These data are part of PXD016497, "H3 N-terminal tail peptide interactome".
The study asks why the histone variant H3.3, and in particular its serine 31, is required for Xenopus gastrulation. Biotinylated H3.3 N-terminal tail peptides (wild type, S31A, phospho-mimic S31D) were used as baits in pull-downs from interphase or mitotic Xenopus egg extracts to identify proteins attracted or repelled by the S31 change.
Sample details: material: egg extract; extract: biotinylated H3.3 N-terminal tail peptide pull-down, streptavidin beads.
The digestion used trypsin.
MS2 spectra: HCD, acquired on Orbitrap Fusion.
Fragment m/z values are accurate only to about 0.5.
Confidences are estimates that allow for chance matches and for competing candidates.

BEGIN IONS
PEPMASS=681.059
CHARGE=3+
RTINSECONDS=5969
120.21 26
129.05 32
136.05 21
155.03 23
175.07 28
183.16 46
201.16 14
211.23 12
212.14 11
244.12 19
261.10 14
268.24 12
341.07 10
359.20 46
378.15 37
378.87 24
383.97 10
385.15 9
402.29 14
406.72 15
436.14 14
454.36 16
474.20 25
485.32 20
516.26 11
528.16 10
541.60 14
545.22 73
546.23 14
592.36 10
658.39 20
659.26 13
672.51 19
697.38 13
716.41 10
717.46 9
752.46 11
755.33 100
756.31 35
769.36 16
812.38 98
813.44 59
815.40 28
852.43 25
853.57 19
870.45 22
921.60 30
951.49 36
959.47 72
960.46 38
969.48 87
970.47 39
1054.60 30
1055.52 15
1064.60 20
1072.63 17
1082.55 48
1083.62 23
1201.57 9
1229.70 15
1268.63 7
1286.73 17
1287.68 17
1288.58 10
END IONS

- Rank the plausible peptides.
  #1 EAGFLRPVVIFGPIADIAR - confident, 99%

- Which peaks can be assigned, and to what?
  y1 (175.07), b2 (201.16), y3-18 (341.07), y3 (359.20), y7^2 (378.15), y8^2 (406.72), b8^2 (436.14), y4 (474.20), b9^2 (485.32), y5 (545.22), y5+i (546.23), y6 (658.39), y7 (755.33), y7+i (756.31), y8 (812.38), y8+i (813.44), b8-18 (852.43), b8 (870.45), b9-18 (951.49), y9 (959.47), y9+i (960.46), b9 (969.48), b9+i (970.47), b10-18 (1064.60), y10 (1072.63), b10 (1082.55), b10+i (1083.62), b11 (1229.70), b12-18 (1268.63), b12 (1286.73), b12+i (1287.68)